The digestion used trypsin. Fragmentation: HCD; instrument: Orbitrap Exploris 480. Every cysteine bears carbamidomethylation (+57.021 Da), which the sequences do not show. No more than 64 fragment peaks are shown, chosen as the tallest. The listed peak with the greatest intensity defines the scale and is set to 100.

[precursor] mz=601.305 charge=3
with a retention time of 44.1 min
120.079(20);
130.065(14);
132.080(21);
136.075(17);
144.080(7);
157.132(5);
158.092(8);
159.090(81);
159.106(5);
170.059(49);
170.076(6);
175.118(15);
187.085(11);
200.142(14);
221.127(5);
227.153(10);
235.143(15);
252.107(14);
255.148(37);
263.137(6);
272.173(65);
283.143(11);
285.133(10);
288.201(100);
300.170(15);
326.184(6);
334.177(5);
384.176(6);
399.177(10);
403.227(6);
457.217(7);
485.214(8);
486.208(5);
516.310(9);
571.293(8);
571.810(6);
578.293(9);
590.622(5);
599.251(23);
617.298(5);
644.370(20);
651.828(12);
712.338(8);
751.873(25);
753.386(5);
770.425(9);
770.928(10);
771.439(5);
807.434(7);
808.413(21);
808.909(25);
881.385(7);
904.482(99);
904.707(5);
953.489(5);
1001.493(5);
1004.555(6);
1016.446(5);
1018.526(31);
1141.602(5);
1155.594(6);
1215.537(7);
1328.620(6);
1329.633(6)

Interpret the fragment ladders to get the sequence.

The precursor at m/z 601.305 with charge 3+ has a neutral mass of 1800.893 Da.

Reading the y ions from the C-terminus, with water plus a proton (19.018) as the start:
y1 175.118: +156.100 = R
y2 288.201: +113.083 = L/I
y3 403.227: +115.026 = D
y4 516.310: +113.083 = L/I
y5 644.370: +128.060 = Q
y6 807.434: +163.064 = Y
y7 904.482: +97.048 = P
y8 1018.526: +114.044 = N
y9 1155.594: +137.068 = H
Going from the last y ion to the whole peptide (MH+): 646.31 = a gap of unknown composition

Partial sequence: <646.31>HNPYQLDLR. I and L are not distinguished.

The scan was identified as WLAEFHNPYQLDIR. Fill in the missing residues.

Gap 646.31 -> WLAEF (646.311)
The whole peptide comes to 1800.895 Da, against 1800.893 measured.

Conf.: almost certain, 99%
Fragment annotation: 175.118 -> y1+, 288.201 -> y2+, 403.227 -> y3+, 516.310 -> y4+, 644.370 -> y5+, 807.434 -> y6+, 904.482 -> y7+, 1018.526 -> y8+, 1155.594 -> y9+, 578.293 -> y9++, 651.828 -> y10++, 751.873 -> y12++, 808.413 -> y13++, 300.170 -> b2+, 158.092 -> y1-NH3+, 1001.493 -> y8-NH3+, 881.385 -> b7-NH3+, 272.173 -> a2+, 252.107 -> internal HN, 285.133 -> internal FH, 399.177 -> internal FHN, 485.214 -> internal AEFH, 120.079 -> imm(F), 136.075 -> imm(Y), 159.090 -> imm(W), 808.909 -> y13++ 13C